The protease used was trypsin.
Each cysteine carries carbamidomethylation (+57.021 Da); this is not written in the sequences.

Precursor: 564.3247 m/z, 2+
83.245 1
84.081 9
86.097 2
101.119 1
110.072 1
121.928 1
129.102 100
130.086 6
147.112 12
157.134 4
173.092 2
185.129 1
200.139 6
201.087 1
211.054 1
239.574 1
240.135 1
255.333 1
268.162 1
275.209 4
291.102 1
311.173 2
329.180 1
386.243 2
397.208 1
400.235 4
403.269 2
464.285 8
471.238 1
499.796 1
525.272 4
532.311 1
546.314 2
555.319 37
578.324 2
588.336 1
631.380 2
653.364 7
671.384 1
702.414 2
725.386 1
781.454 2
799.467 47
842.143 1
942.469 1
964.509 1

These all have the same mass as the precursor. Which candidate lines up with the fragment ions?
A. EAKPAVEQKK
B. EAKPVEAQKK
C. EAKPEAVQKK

Best fit: A
Per candidate, the matched b and y ions number 13 for A, 11 for B and 11 for C.

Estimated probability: 99%
Peaks accounted for:
84.081 → imm(K-NH3)
129.102 → y1-H2O
130.086 → y1-NH3
147.112 → y1
173.092 → a2
200.139 → int AK
201.087 → b2
240.135 → b5-H2O 2+
275.209 → y2
311.173 → b3-H2O
329.180 → b3
386.243 → y3-NH3
397.208 → int PAVE
400.235 → y7 2+
403.269 → y3
464.285 → y8 2+
499.796 → y9 2+
532.311 → y4
555.319 → prec-H2O 2+
578.324 → b6-H2O
631.380 → y5
653.364 → int PAVEQK
702.414 → y6
725.386 → b7
781.454 → y7-H2O
799.467 → y7
964.509 → b9-NH3